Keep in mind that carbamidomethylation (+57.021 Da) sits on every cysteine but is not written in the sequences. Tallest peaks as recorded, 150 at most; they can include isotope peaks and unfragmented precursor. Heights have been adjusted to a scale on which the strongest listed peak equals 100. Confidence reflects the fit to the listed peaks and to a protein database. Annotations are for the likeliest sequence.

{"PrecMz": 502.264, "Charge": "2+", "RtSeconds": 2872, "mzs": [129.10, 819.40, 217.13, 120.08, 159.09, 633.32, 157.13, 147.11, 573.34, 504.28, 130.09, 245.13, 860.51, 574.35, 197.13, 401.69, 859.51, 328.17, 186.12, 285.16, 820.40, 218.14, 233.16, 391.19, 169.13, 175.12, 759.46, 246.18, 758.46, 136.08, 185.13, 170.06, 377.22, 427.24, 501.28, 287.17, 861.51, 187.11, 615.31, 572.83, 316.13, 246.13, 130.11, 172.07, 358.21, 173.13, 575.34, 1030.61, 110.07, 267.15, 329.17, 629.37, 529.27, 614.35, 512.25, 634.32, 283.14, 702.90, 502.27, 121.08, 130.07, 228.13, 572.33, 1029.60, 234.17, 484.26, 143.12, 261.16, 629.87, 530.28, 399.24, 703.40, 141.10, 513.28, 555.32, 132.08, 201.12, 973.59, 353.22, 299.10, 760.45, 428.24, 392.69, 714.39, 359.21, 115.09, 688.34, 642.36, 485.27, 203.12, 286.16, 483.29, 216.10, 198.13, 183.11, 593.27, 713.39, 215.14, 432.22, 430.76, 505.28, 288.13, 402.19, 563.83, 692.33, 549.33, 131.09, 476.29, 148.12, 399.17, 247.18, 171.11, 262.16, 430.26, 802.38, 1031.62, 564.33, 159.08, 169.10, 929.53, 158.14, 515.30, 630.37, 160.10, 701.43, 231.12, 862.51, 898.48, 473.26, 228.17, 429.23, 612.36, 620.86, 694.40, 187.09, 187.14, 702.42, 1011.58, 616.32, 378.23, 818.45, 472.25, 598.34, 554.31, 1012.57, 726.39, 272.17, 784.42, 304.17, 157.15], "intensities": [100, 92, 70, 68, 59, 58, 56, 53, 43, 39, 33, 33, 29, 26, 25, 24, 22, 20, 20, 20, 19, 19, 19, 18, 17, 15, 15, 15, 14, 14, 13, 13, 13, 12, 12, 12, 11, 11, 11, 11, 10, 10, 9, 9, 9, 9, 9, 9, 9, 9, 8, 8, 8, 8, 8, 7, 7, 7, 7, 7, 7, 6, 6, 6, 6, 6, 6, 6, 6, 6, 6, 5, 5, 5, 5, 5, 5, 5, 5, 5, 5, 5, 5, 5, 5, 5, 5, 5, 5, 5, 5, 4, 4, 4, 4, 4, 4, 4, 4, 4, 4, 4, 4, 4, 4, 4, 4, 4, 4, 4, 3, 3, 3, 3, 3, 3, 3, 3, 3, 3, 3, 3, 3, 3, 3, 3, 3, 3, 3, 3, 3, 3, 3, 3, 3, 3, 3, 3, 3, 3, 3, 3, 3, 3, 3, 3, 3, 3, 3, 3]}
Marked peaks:
- 175.12: y1 +R
- 304.17: y2 +E
- 391.19: y3 +S
- 504.28: y4 +L
- 633.32: y5 +E
- 819.40: y6 +W
- 185.13: b2 +AL
- 615.31: y5-18
- 802.38: y6-17
- 401.69: y6-17(2+)
- 157.13: a2
- 159.09: immonium W
- 158.14: a2 M+1
- 160.10: immonium W M+1
- 402.19: y6-17(2+) M+1
- 505.28: y4 M+1
- 616.32: y5-18 M+1
- 634.32: y5 M+1
- 820.40: y6 M+1
ID: ALWELSER, firm
Modified residues: none
Formula: C45H70N12O14
Theoretical neutral mass: 1002.5134 Da
Matched intensity: 26%
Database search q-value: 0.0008
Order not fixed by the main ion series: A1-L2

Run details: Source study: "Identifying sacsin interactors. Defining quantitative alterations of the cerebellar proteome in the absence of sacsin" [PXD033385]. Organisms in this study: Homo sapiens and Mus musculus. Sample details: strain: C57BL/6; material: cerebellum; genotype: Sacs knockout; extract: whole tissue lysate (8 M urea); method: Orbitrap Exploris 480. The peptides come from proteins digested with trypsin. Spectra were acquired by HCD fragmentation.